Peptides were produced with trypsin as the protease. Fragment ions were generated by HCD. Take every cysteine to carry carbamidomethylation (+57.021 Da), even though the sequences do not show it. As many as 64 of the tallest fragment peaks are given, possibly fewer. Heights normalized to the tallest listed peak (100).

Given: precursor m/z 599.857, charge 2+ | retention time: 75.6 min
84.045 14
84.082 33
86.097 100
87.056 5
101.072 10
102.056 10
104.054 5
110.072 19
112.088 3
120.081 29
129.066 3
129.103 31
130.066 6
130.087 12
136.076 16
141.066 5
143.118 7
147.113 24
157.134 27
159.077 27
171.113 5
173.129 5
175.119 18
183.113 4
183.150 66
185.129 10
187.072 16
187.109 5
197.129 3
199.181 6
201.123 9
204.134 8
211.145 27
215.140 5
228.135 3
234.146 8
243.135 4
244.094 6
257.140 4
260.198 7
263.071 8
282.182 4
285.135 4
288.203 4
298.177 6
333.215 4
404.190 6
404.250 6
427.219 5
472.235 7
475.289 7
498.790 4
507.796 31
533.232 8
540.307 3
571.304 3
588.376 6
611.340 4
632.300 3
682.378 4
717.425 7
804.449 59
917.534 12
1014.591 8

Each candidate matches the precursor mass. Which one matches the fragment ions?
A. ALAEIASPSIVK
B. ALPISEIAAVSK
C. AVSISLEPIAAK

B
Counting the matched b and y ions gives 4 for A, 14 for B and 2 for C.

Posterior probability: 99%
Fragment ions:
m/z 147.113: y1
m/z 234.146: y2
m/z 333.215: y3
m/z 404.250: y4
m/z 475.289: y5
m/z 588.376: y6
m/z 717.425: y7
m/z 804.449: y8
m/z 917.534: y9
m/z 1014.591: y10
m/z 507.796: y10^2+
m/z 185.129: b2
m/z 282.182: b3
m/z 611.340: b6
m/z 129.103: y1-H2O
m/z 130.087: y1-NH3
m/z 498.790: y10-H2O^2+
m/z 157.134: a2
m/z 143.118: internal AV-CO
m/z 171.113: internal AV
m/z 173.129: internal IS-CO
m/z 183.113: internal IS-H2O
m/z 183.150: internal LP-CO
m/z 187.109: internal VS
m/z 201.123: internal IS
m/z 211.145: internal LP
m/z 215.140: internal EI-CO
m/z 243.135: internal EI
m/z 298.177: internal PIS
m/z 427.219: internal PISE
m/z 540.307: internal PISEI
m/z 84.045: immonium E-H2O
m/z 84.082: immonium K-NH3
m/z 86.097: immonium L/I
m/z 102.056: immonium E